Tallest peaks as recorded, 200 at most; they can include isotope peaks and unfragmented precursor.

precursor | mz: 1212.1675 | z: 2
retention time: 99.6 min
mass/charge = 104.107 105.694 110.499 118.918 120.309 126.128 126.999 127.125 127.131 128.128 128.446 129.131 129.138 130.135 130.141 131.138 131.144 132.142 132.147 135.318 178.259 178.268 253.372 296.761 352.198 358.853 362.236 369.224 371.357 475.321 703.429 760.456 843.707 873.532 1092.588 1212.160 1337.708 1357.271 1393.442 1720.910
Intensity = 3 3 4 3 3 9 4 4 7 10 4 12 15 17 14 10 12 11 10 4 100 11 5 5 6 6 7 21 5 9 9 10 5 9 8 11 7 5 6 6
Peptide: [+304.2071]-GLLDGLVNGSTPMVGIPEPPR
Match confidence: 90%
Could also be: none
Modifications: a TMTpro tag on the N-terminus; Calculated monoisotopic mass: 2422.3215 Da; Cleavages seen: 8 of 20; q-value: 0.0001; From protein: Synaptopodin 2-like protein (Synpo2l, Q8BWB1); Precursor neutral mass: 2422.320 Da; Residues the ladder does not order: L3-D4, V7-N8, G9-T11, P12-E18, P19-R21
Fragment ions:
- 126.13: reporter
- 127.13: reporter
- 127.13: reporter
- 128.13: reporter
- 129.13: reporter
- 129.14: reporter
- 130.14: reporter
- 130.14: reporter
- 131.14: reporter
- 131.14: reporter
- 132.14: reporter
- 132.15: reporter
- 352.20: y3-NH3
- 362.24: b1
- 369.22: y3
- 475.32: b2
- 703.43: b4
- 760.46: b5
- 873.53: b6
- 1092.59: y10
- 1337.71: y13
- 1720.91: y17

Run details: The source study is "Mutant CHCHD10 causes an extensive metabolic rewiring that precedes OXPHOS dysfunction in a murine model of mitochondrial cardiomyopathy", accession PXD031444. The analysed material came from Mus musculus. Digestion enzyme: trypsin. Instrument = Orbitrap Fusion Lumos; fragmentation = HCD.